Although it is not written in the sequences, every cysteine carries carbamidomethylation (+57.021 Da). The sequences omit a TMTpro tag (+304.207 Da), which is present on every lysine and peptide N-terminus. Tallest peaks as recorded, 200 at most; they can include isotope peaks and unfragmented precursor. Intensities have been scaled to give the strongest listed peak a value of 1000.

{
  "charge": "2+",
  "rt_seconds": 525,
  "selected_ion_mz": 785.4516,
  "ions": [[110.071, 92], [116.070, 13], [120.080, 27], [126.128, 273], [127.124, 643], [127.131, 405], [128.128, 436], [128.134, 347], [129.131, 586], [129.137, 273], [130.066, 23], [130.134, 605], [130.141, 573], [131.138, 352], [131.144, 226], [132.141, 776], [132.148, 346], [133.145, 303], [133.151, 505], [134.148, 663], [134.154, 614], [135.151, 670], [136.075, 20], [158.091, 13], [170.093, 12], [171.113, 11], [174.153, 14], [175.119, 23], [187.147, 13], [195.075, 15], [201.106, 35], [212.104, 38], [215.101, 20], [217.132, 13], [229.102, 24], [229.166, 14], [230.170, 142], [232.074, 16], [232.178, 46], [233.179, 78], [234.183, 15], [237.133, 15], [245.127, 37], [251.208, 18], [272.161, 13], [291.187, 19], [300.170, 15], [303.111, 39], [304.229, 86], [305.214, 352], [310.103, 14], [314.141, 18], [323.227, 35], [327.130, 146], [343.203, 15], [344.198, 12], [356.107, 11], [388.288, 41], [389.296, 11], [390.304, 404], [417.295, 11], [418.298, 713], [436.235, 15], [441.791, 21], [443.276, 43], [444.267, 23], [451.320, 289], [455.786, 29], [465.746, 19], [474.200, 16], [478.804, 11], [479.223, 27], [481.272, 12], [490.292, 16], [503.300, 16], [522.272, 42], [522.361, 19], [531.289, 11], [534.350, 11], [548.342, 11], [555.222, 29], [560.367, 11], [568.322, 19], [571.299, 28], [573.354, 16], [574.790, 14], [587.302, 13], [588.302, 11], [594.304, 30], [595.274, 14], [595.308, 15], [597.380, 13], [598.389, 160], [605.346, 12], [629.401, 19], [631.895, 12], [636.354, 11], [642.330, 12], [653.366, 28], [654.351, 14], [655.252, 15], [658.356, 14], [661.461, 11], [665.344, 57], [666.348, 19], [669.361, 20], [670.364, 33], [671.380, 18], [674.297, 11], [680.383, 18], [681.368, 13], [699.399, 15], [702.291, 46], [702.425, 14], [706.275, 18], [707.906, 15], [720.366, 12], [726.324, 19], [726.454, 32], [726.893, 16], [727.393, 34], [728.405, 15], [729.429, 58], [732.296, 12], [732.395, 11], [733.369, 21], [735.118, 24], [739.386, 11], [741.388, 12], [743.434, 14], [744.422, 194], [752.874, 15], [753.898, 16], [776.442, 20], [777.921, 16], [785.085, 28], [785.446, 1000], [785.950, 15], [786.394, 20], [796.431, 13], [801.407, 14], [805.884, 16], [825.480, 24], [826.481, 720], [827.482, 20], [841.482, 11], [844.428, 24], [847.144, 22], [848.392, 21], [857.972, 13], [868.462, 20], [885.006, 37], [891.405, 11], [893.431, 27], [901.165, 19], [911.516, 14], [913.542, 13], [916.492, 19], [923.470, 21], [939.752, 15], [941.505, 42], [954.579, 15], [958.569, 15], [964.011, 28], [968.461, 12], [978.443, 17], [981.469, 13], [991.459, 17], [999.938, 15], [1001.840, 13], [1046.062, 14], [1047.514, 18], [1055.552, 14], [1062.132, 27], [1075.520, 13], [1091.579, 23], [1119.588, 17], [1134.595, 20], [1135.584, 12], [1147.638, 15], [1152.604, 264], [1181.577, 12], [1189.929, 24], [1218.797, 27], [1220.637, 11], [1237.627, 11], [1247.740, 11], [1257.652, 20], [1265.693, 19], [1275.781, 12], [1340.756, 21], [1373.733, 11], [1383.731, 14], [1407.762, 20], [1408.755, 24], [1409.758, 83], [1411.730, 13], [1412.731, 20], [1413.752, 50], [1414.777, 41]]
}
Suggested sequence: LPNDPMFK
Certainty: confident
Alternatives: none
Modifications: only the fixed ones; Theoretical neutral mass: 1568.8882 Da; Matched intensity: 80%; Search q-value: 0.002; Cleavage: one end was not made by the enzyme; Order taken from the database: none
Marked peaks: 451.320 -> y1 | 598.389 -> y2 | 729.429 -> y3 | 826.481 -> y4 | 941.505 -> y5 | 1055.552 -> y6 | 1152.604 -> y7 | 418.298 -> b1 | 744.422 -> b4 | 841.482 -> b5 | 1119.588 -> b7 | 1134.595 -> y7-H2O | 1135.584 -> y7-NH3 | 727.393 -> b4-NH3 | 390.304 -> a1 | 776.442 -> precursor-H2O 2+ | 785.446 -> precursor 2+ | 201.106 -> int PM-CO | 212.104 -> int PN | 229.102 -> int PM | 327.130 -> int PND | 555.222 -> int PNDPM | 702.291 -> int PNDPMF | 120.080 -> Imm-F | 305.214 -> intact tag | 126.128 -> reporter | 127.124 -> reporter | 127.131 -> reporter | 128.128 -> reporter | 128.134 -> reporter | 129.131 -> reporter | 129.137 -> reporter | 130.134 -> reporter | 130.141 -> reporter | 131.138 -> reporter | 131.144 -> reporter | 132.141 -> reporter | 132.148 -> reporter | 133.145 -> reporter | 133.151 -> reporter | 134.148 -> reporter | 134.154 -> reporter | 135.151 -> reporter | 785.950 -> precursor 2+ 13C | 827.482 -> y4 13C

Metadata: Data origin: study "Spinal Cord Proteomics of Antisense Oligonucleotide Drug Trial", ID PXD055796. Organism of origin: Homo sapiens. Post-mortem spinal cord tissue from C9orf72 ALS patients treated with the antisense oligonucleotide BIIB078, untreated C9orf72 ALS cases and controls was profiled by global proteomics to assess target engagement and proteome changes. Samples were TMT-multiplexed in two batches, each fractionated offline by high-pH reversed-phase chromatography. Digest: trypsin. Instrument: Orbitrap Astral, HCD.